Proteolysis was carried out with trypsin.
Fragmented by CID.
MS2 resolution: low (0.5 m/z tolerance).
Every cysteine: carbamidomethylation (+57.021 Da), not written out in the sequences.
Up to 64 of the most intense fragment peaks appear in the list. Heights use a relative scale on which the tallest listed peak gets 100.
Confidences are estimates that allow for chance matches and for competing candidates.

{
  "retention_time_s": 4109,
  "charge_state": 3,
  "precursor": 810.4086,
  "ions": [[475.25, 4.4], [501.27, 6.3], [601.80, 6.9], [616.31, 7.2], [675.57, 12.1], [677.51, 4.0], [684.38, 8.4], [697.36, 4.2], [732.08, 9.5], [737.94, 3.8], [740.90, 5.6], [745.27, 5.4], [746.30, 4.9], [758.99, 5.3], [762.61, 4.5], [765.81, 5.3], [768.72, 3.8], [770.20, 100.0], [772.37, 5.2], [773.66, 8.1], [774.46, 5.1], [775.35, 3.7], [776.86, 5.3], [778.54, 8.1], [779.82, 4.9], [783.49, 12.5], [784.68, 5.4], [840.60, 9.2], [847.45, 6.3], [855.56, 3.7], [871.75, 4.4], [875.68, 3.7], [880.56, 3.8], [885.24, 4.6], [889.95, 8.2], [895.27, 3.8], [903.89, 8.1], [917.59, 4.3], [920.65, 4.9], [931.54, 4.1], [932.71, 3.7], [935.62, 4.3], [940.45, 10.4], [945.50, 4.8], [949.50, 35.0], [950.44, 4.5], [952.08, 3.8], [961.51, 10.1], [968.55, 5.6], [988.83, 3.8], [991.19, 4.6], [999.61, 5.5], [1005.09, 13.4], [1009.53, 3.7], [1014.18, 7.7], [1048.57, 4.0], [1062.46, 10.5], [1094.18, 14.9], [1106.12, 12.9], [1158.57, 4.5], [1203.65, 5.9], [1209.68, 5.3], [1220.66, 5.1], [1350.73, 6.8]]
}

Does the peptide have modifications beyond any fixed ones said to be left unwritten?
No reportable modification.

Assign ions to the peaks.
501.27  y4
616.31  y5
745.27  y6
949.50  y8
1062.46  y9
1209.68  y10
783.49  y13^2
840.60  y14^2
889.95  y15^2
940.45  y16^2
1014.18  y17^2
1094.18  y18^2
1220.66  b10
684.38  b11^2
740.90  b12^2
1005.09  y17-H2O^2
675.57  b11-H2O^2
732.08  b12-H2O^2
950.44  y8 M+1

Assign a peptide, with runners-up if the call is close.
1) QNCFTVNRSLFIFGEDNIVR 0.99